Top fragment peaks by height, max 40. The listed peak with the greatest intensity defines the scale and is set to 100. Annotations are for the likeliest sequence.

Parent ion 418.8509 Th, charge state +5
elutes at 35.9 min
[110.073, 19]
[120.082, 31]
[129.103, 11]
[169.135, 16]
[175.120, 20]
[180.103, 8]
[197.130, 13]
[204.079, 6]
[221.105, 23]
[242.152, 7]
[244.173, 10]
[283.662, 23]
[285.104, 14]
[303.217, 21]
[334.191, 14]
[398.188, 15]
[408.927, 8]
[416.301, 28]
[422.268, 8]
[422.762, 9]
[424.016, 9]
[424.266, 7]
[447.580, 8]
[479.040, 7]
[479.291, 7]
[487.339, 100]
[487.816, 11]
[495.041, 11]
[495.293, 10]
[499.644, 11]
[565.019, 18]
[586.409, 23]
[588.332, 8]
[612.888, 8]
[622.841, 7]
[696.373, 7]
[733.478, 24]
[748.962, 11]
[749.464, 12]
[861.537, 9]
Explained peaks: 175.12 = y1 | 303.22 = y2 | 416.30 = y3 | 487.34 = y4 | 244.17 = y4++ | 586.41 = y5 | 733.48 = y6 | 861.54 = y7 | 487.82 = y8++ | 612.89 = y10++ | 408.93 = y10+++ | 748.96 = y13++ | 499.64 = y13+++ | 565.02 = y15+++ | 398.19 = b3 | 422.76 = y7-NH3++ | 197.13 = b2-CH4SO | 334.19 = b3-CH4SO | 242.15 = int LQ | 285.10 = int M[Oxidation]H | 110.07 = H immonium | 120.08 = F immonium | 749.46 = y13++ M+1
Interpretation: IM[Oxidation]HPVSGKHILQFVAIKR
Posterior probability: 99%
Mods: oxidation on M2
Formula: C96H160N28O22S
Calculated monoisotopic mass: 2089.1983 Da
Precursor mass error: +9.5 ppm
From protein: ADP-ribose pyrophosphatase, mitochondrial (NUDT9, Q9BW91)
Position in protein: 187-204
Neutral mass: 2089.218 Da
Order not fixed by the main ion series: I1-H3, P4-V5, S6-K8, H9-I10

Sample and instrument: Sample organism: Homo sapiens. Enzymatic digestion was performed using trypsin. Fragmented using HCD.